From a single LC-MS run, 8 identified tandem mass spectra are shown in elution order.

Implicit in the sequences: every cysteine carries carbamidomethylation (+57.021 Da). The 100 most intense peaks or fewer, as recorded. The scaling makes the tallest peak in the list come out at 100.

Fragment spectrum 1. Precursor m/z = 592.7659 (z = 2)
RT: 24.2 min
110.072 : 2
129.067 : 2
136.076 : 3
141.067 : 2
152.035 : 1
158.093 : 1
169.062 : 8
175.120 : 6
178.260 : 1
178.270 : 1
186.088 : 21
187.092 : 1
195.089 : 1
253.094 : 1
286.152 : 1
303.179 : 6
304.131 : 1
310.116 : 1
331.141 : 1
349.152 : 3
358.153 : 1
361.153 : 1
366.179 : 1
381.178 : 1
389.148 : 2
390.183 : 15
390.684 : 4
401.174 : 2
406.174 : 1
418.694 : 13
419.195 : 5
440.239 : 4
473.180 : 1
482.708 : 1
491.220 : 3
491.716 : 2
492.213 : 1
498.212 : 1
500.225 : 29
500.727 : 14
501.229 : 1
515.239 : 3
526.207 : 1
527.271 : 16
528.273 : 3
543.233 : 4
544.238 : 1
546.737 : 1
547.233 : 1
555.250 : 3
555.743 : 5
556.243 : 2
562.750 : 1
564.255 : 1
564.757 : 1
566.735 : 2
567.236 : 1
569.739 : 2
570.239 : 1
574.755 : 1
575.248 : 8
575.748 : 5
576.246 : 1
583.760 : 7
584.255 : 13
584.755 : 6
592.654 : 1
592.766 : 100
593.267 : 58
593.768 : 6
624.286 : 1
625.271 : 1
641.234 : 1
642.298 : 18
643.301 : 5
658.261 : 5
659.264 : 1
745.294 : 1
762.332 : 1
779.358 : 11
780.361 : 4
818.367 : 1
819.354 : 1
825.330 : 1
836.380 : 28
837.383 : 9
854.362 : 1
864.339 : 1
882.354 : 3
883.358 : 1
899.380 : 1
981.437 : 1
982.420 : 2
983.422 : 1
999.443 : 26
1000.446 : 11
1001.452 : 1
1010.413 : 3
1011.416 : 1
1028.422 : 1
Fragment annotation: y1 = 175.12, y2 = 303.18, y3 = 440.24, y4 = 527.27, y5 = 642.30, y6 = 779.36, y6++ = 390.18, y7 = 836.38, y7++ = 418.69, y8 = 999.44, y8++ = 500.23, y9++ = 564.26, b2 = 186.09, b3 = 349.15, b4 = 406.17, b5 = 543.23, b6 = 658.26, b7 = 745.29, b8 = 882.35, b9 = 1010.41, y2-NH3 = 286.15, y5-H2O = 624.29, y5-NH3 = 625.27, y6-NH3 = 762.33, y6-H2O++ = 381.18, y7-H2O = 818.37, y7-NH3 = 819.35, y8-H2O = 981.44, y8-NH3 = 982.42, y8-H2O++ = 491.22, y9-H2O++ = 555.25, y9-NH3++ = 555.74, b2-NH3 = 169.06, b3-H2O = 331.14, b4-NH3 = 389.15, b5-NH3 = 526.21, b6-NH3 = 641.23, b8-H2O = 864.34, a2 = 158.09, a5 = 515.24, a8 = 854.36, precursor-H2O++ = 583.76, precursor-NH3++ = 584.26, precursor++ = 592.77, internal GH = 195.09, internal HD = 253.09, internal GHD = 310.12, internal YGH = 358.15, internal YGHD = 473.18, imm. H = 110.07, imm. Y = 136.08, b2 isotope = 187.09, y6++ isotope = 390.68, y7++ isotope = 419.20, y8++ isotope = 500.73, y8++ 2nd isotope = 501.23, y4 isotope = 528.27, b5 isotope = 544.24, y9-NH3++ isotope = 556.24, y9++ isotope = 564.76, precursor-NH3++ isotope = 584.76, precursor++ isotope = 593.27, precursor++ 2nd isotope = 593.77, y5 isotope = 643.30, b6 isotope = 659.26, y6 isotope = 780.36, y7 isotope = 837.38, b8 isotope = 883.36, y8-NH3 isotope = 983.42, y8 isotope = 1000.45, y8 2nd isotope = 1001.45, b9 isotope = 1011.42
Matches:
- GQYGHDSHQR | secure
Calculated monoisotopic mass: 1183.5119 Da
Precursor error: +4.5 ppm
Source protein: Probable hydroxyacid dehydrogenase protein (RHE_CH00179, Q2KDT2)
Protein positions: 116-125

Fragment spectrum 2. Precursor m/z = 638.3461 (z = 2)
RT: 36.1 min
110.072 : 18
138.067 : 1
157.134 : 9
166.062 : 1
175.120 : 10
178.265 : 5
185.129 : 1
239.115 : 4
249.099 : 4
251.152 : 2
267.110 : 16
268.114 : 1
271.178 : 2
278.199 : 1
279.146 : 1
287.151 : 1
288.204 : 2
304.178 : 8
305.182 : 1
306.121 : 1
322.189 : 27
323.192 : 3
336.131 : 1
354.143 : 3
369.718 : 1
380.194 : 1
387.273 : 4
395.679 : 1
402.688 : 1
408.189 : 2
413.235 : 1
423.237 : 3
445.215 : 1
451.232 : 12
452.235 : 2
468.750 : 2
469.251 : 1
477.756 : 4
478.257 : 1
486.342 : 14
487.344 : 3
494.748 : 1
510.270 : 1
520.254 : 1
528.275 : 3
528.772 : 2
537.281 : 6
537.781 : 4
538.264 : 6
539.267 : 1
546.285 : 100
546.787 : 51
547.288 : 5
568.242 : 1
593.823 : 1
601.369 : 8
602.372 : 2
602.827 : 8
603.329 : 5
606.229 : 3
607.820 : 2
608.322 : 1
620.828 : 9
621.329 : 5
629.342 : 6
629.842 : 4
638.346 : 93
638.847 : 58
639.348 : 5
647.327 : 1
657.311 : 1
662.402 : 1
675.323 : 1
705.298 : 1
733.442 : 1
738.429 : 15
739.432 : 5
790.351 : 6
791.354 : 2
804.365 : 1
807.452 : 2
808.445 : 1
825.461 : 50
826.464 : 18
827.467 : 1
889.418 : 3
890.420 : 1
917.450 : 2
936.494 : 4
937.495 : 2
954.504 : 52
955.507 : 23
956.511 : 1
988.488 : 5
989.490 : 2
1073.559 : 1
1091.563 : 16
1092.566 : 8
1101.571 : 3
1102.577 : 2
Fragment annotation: y1 = 175.12, y2 = 288.20, y3 = 387.27, y4 = 486.34, y5 = 601.37, y6 = 738.43, y6++ = 369.72, y7 = 825.46, y7++ = 413.24, y8 = 954.50, y8++ = 477.76, y9 = 1091.56, y9++ = 546.29, y10++ = 602.83, b2 = 185.13, b3 = 322.19, b4 = 451.23, b5 = 538.26, b6 = 675.32, b7 = 790.35, b7++ = 395.68, b8 = 889.42, b8++ = 445.22, b9 = 988.49, b9++ = 494.75, b10 = 1101.57, y2-NH3 = 271.18, y7-H2O = 807.45, y8-H2O = 936.49, y8-H2O++ = 468.75, y9-H2O = 1073.56, y9-H2O++ = 537.28, y10-H2O++ = 593.82, b3-H2O = 304.18, b5-H2O = 520.25, b6-H2O = 657.31, a2 = 157.13, a4 = 423.24, a5 = 510.27, a6 = 647.33, precursor-H2O++ = 629.34, precursor++ = 638.35, internal HE-CO = 239.12, internal HE-H2O = 249.10, internal IH = 251.15, internal HE = 267.11, internal HES-H2O = 336.13, internal HES = 354.14, internal IHE = 380.19, imm. H = 110.07, internal HE isotope = 268.11, b3-H2O isotope = 305.18, b3 isotope = 323.19, b4 isotope = 452.24, y8-H2O++ isotope = 469.25, y8++ isotope = 478.26, y4 isotope = 487.34, y9-H2O++ isotope = 537.78, b5 isotope = 539.27, y9++ isotope = 546.79, y9++ 2nd isotope = 547.29, y5 isotope = 602.37, y10++ isotope = 603.33, precursor-H2O++ isotope = 629.84, precursor++ isotope = 638.85, precursor++ 2nd isotope = 639.35, y6 isotope = 739.43, b7 isotope = 791.35, y7 isotope = 826.46, y7 2nd isotope = 827.47, b8 isotope = 890.42, y8-H2O isotope = 937.50, y8 isotope = 955.51, y8 2nd isotope = 956.51, b9 isotope = 989.49, y9 isotope = 1092.57, b10 isotope = 1102.58
Matches:
- AIHESHDVVIR | secure
Calculated monoisotopic mass: 1274.6731 Da
Precursor error: +3.5 ppm
Source protein: Probable ferredoxin reductase protein (RHE_CH01347, Q2KAI5)
Protein positions: 195-205

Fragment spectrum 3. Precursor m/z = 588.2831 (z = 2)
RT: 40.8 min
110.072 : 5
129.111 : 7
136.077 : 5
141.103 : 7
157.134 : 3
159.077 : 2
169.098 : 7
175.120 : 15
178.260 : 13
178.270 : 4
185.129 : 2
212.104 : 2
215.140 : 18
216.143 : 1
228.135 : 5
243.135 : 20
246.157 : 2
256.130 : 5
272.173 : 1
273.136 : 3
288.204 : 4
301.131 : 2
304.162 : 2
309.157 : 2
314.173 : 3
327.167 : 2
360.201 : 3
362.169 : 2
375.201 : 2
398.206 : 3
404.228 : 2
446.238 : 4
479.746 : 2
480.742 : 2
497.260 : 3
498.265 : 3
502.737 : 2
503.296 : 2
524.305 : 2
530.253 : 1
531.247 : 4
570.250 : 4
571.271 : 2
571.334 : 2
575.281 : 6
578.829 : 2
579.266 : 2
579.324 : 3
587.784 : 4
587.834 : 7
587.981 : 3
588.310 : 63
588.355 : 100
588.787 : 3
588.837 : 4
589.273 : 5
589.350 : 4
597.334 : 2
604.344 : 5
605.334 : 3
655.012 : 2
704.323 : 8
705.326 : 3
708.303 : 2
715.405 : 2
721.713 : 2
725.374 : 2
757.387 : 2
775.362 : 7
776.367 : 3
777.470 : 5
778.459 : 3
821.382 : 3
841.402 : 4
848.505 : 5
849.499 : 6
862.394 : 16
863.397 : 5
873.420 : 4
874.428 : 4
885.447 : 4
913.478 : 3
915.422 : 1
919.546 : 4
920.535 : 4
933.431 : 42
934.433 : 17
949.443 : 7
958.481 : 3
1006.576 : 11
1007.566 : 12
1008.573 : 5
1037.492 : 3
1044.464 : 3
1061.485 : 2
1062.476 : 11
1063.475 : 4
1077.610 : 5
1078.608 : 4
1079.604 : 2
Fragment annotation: y1 = 175.12, y2 = 304.16, y3 = 375.20, y4 = 446.24, y5 = 575.28, y6 = 704.32, y7 = 775.36, y8 = 862.39, y9 = 933.43, y10 = 1062.48, b2 = 243.14, b3 = 314.17, y9-H2O = 915.42, y10-H2O = 1044.46, a2 = 215.14, a2 isotope = 216.14, y6 isotope = 705.33, y7 isotope = 776.37, y8 isotope = 863.40, y9 isotope = 934.43, y10 isotope = 1063.48
Matches:
- IEASAEEAAER | secure
Calculated monoisotopic mass: 1174.5466 Da
Precursor error: +4.3 ppm
Source protein: Hypothetical conserved protein (RHE_CH04086, Q2K2V7)
Protein positions: 135-145

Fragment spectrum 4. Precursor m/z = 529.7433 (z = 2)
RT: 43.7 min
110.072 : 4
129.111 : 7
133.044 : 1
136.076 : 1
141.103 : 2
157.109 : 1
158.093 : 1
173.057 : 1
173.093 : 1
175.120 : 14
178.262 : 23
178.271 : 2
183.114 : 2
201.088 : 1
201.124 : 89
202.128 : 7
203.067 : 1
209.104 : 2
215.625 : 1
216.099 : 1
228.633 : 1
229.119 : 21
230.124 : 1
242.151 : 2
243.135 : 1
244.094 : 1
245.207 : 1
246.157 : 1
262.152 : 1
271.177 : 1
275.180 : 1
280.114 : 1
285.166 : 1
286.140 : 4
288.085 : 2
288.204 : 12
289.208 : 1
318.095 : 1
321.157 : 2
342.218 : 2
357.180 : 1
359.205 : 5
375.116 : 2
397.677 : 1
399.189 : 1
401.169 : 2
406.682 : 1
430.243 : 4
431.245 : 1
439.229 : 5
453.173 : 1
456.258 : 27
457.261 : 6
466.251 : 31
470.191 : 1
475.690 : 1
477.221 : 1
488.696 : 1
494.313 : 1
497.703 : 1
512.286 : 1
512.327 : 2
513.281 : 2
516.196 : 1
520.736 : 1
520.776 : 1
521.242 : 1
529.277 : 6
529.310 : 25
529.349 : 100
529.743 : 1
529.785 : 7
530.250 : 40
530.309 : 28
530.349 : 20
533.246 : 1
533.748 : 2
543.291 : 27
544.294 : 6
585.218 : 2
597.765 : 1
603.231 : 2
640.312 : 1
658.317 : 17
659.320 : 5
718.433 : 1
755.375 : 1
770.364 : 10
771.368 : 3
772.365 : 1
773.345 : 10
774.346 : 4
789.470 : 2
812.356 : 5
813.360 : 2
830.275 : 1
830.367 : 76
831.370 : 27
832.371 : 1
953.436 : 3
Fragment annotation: y1 = 175.12, y2 = 262.15, y3 = 359.21, y4 = 456.26, y5 = 543.29, y6 = 658.32, y7 = 773.35, y8 = 830.37, b2 = 229.12, b3 = 286.14, b4 = 401.17, b5 = 516.20, b6 = 603.23, y1-H2O = 157.11, y1-NH3 = 158.09, y4-NH3 = 439.23, y6-H2O = 640.31, y8-H2O = 812.36, y8-H2O++ = 406.68, b6-H2O = 585.22, a2 = 201.12, precursor-H2O++ = 520.74, precursor++ = 529.74, internal GD = 173.06, internal DS = 203.07, internal GDD = 288.09, internal DDS = 318.10, internal GDDS = 375.12, a2 isotope = 202.13, b2 isotope = 230.12, y4 isotope = 457.26, precursor-H2O++ isotope = 521.24, y5 isotope = 544.29, y6 isotope = 659.32, y7 isotope = 774.35, y8-H2O isotope = 813.36, y8 isotope = 831.37, y8 2nd isotope = 832.37
Matches:
- DLGDDSPPSR | secure
Calculated monoisotopic mass: 1057.4676 Da
Precursor error: +4.2 ppm
Source protein: ATP-dependent zinc metalloprotease FtsH (ftsH, Q2K4M2)
Protein positions: 607-616

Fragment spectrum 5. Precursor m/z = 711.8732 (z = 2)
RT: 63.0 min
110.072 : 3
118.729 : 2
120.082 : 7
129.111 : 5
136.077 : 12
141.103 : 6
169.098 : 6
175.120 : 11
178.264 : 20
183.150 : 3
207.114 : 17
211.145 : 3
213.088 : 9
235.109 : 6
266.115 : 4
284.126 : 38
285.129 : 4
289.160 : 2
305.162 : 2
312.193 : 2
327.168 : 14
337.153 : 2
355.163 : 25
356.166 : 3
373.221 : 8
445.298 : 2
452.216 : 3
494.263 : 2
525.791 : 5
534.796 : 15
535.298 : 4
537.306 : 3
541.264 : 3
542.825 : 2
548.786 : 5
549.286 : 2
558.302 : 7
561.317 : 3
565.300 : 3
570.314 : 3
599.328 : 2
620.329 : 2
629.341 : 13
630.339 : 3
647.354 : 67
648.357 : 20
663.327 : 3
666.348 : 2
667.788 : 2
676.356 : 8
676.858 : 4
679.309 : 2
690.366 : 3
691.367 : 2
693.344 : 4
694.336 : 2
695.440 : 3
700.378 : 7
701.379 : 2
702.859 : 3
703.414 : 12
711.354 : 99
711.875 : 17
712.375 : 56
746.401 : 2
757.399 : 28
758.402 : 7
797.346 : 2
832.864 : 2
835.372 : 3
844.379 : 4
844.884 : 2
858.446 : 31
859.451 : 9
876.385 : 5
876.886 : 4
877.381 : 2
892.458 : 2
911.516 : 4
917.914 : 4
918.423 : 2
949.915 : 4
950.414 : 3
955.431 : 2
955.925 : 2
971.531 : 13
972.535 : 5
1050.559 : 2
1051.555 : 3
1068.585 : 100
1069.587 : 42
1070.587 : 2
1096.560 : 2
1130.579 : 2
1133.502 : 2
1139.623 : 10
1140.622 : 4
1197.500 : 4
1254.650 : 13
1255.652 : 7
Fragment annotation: y1 = 175.12, y3 = 373.22, y5 = 558.30, y6 = 629.34, y7 = 700.38, y8 = 757.40, y9 = 858.45, y10 = 971.53, y11 = 1068.59, y11++ = 534.80, y12 = 1139.62, y12++ = 570.31, y13 = 1254.65, y14++ = 676.36, b2 = 169.10, b3 = 284.13, b4 = 355.16, b5 = 452.22, b6 = 565.30, b7 = 666.35, y11-NH3 = 1051.56, y11-H2O++ = 525.79, b3-H2O = 266.12, b4-H2O = 337.15, a2 = 141.10, a4 = 327.17, a6 = 537.31, precursor++ = 711.88, internal PL-CO = 183.15, internal PL = 211.15, internal PD = 213.09, internal PLT = 312.19, internal PDAPL = 494.26, b3 isotope = 285.13, b4 isotope = 356.17, y11++ isotope = 535.30, y6 isotope = 630.34, y14++ isotope = 676.86, y7 isotope = 701.38, y8 isotope = 758.40, y9 isotope = 859.45, y10 isotope = 972.54, y11 isotope = 1069.59, y11 2nd isotope = 1070.59, y12 isotope = 1140.62, y13 isotope = 1255.65
Matches:
- APDAPLTGAAGQPTR | secure
Calculated monoisotopic mass: 1421.7263 Da
Precursor error: +3.9 ppm
Source protein: Probable monooxygenase protein (RHE_CH02034, Q2K8L8)
Protein positions: 395-409

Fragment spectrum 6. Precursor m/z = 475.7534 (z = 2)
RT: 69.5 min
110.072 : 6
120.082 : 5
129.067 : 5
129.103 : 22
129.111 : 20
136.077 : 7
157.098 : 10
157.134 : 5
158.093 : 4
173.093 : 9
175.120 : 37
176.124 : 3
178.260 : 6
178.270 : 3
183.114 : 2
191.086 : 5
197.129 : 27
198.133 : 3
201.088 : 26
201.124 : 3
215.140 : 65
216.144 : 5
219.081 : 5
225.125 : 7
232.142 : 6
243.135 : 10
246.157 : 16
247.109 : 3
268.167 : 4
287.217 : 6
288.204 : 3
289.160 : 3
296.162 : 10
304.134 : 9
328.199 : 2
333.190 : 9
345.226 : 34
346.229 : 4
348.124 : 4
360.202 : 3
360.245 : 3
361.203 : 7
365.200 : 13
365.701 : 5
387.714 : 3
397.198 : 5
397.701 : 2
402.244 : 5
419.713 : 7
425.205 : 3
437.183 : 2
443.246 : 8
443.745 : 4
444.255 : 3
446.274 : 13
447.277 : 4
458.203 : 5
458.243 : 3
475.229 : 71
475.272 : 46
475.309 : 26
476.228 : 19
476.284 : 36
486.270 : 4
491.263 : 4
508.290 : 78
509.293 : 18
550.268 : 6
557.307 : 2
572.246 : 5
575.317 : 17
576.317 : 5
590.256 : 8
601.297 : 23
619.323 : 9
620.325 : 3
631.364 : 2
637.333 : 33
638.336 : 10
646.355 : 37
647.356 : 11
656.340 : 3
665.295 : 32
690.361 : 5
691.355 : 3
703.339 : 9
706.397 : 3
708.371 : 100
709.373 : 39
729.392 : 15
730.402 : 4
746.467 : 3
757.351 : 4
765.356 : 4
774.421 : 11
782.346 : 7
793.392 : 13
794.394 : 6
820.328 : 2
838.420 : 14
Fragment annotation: y1 = 175.12, y2 = 288.20, y3 = 345.23, y4 = 508.29, y5 = 637.33, y6 = 708.37, b2 = 243.14, y1-NH3 = 158.09, y3-NH3 = 328.20, y4-NH3 = 491.26, y5-H2O = 619.32, y6-H2O = 690.36, b2-H2O = 225.13, b3-H2O = 296.16, b4-H2O = 425.21, a2 = 215.14, internal AE-CO = 173.09, internal AE = 201.09, imm. Y = 136.08, y1 isotope = 176.12, a2 isotope = 216.14, y3 isotope = 346.23, y4 isotope = 509.29, y5-H2O isotope = 620.33, y5 isotope = 638.34, y6 isotope = 709.37
Matches:
- EIAEYGLR | secure
Calculated monoisotopic mass: 949.4869 Da
Precursor error: +5.6 ppm
Source protein: Cytokinin riboside 5'-monophosphate phosphoribohydrolase (RHE_CH01417, Q2KAB6)
Protein positions: 35-42
Probably co-isolated: GVM[+15.9949]AELTGR (2+, m/z 475.24): b2 = 157.10, y2 = 232.14, b3 = 304.13, y3 = 333.19, y4 = 446.27, y5 = 575.32, y6 = 646.36, y7 = 793.39

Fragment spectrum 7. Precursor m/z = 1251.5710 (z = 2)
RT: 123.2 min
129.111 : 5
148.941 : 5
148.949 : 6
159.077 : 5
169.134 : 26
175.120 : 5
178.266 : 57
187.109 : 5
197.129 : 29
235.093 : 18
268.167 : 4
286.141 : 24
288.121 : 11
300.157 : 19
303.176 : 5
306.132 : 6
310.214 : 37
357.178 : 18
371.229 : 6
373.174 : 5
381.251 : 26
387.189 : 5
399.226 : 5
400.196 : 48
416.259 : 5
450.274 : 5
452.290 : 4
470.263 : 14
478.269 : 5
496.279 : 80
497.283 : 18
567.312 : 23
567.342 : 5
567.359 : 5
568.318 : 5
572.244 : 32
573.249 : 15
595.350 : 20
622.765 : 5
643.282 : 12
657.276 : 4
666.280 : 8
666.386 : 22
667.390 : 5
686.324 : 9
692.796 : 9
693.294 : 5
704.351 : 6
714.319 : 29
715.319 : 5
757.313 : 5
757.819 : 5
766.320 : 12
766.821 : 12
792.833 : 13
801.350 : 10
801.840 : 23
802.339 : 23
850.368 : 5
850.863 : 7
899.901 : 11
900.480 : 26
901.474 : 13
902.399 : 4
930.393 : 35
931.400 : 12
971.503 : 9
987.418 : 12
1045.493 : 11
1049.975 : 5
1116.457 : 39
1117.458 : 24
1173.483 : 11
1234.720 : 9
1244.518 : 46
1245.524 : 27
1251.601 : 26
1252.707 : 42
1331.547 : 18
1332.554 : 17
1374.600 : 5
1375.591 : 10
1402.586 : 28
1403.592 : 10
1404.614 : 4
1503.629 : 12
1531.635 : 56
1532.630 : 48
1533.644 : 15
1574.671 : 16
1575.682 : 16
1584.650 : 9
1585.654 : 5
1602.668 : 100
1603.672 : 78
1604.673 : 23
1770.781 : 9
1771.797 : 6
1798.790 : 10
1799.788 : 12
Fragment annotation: y2 = 235.09, y3 = 306.13, y7 = 704.35, y9 = 900.48, y10 = 971.50, b4 = 400.20, b6 = 572.24, b7 = 643.28, b8 = 714.32, b9 = 801.35, b10 = 930.39, b11 = 987.42, b12 = 1116.46, b13 = 1173.48, b14 = 1244.52, b14++ = 622.77, b15 = 1331.55, b15++ = 666.28, b16 = 1402.59, b17 = 1531.64, b17++ = 766.32, b18 = 1602.67, b18++ = 801.84, b19++ = 850.37, b20 = 1798.79, b20++ = 899.90, y3-H2O = 288.12, y4-H2O = 387.19, b15-H2O++ = 657.28, b16-H2O++ = 692.80, b17-H2O++ = 757.31, b18-H2O = 1584.65, b18-H2O++ = 792.83, a8 = 686.32, a10 = 902.40, a16 = 1374.60, a17 = 1503.63, a18 = 1574.67, internal AS = 159.08, internal PV-CO = 169.13, internal PV = 197.13, internal APV = 268.17, internal ADV = 286.14, internal LAD = 300.16, internal PVL = 310.21, internal ADVA = 357.18, internal DVAS = 373.17, internal APVL = 381.25, internal VLAD = 399.23, internal PVLAD = 496.28, internal PVLADV = 595.35, internal PVLAD isotope = 497.28, b6 isotope = 573.25, b16-H2O++ isotope = 693.29, b8 isotope = 715.32, b17-H2O++ isotope = 757.82, b17++ isotope = 766.82, b18++ isotope = 802.34, b19++ isotope = 850.86, b10 isotope = 931.40, b12 isotope = 1117.46, b14 isotope = 1245.52, b15 isotope = 1332.55, b16 isotope = 1403.59, b17 isotope = 1532.63, b17 2nd isotope = 1533.64, a18 isotope = 1575.68, b18-H2O isotope = 1585.65, b18 isotope = 1603.67, b18 2nd isotope = 1604.67, b20 isotope = 1799.79
Matches:
- RGADGDAASEGEGASAEAPVLADVASE | secure
Calculated monoisotopic mass: 2501.1154 Da
Precursor error: +4.8 ppm
Source protein: Hypothetical conserved protein (RHE_CH03754, Q2K3T3)
Protein positions: 216-242

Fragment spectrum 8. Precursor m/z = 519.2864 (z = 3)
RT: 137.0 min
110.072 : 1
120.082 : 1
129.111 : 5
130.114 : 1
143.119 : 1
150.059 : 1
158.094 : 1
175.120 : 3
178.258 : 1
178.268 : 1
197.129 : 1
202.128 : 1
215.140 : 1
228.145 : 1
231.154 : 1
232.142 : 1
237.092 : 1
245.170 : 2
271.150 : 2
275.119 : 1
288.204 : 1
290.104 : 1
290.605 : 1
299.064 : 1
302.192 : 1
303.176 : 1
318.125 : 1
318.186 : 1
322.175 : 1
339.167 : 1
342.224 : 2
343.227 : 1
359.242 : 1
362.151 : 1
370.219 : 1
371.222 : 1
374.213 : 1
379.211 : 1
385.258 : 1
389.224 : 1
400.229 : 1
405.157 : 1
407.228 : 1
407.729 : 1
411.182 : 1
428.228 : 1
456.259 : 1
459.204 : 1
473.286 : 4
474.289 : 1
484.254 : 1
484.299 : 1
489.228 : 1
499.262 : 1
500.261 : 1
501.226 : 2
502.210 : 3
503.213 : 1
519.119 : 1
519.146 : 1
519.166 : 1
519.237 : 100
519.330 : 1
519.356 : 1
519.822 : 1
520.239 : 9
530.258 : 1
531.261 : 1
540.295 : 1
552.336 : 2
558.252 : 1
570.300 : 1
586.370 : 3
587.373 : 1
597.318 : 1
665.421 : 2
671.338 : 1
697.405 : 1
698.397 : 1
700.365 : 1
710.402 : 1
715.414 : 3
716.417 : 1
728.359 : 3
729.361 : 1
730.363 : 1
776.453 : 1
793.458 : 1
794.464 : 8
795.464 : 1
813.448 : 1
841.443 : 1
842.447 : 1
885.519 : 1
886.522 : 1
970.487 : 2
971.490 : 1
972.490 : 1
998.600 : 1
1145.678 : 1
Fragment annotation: y1 = 175.12, y2 = 288.20, y3 = 359.24, y4 = 473.29, y5 = 586.37, y6 = 715.41, y8 = 885.52, y9 = 998.60, y10 = 1145.68, b4 = 411.18, b5 = 558.25, b6 = 671.34, b7 = 728.36, b8 = 841.44, b9 = 970.49, y1-NH3 = 158.09, y4-NH3 = 456.26, y6-H2O = 697.41, a5 = 530.26, a7 = 700.37, a8 = 813.45, imm. H = 110.07, imm. F = 120.08, y4 isotope = 474.29, y5 isotope = 587.37, y6 isotope = 716.42, b7 isotope = 729.36, b7 2nd isotope = 730.36, b8 isotope = 842.45, y8 isotope = 886.52, b9 isotope = 971.49, b9 2nd isotope = 972.49
Matches:
- MAAHFLGIELNAIR | secure
Calculated monoisotopic mass: 1554.8341 Da
Precursor error: +2.1 ppm
Source protein: Glutathione S-transferase protein (gstch7, Q2KA51)
Protein positions: 17-30

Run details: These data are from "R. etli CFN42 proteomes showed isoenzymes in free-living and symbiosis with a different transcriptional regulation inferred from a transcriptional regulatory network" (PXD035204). Sample organism: Rhizobium etli CFN 42. Sample details: strain: CFN42; material: bacteroids from root nodules; setting: symbiosis with Phaseolus vulgaris; time: 18 days post-inoculation. For digestion, trypsin was used. For these measurements the instrument was LTQ and fragmentation was done by HCD.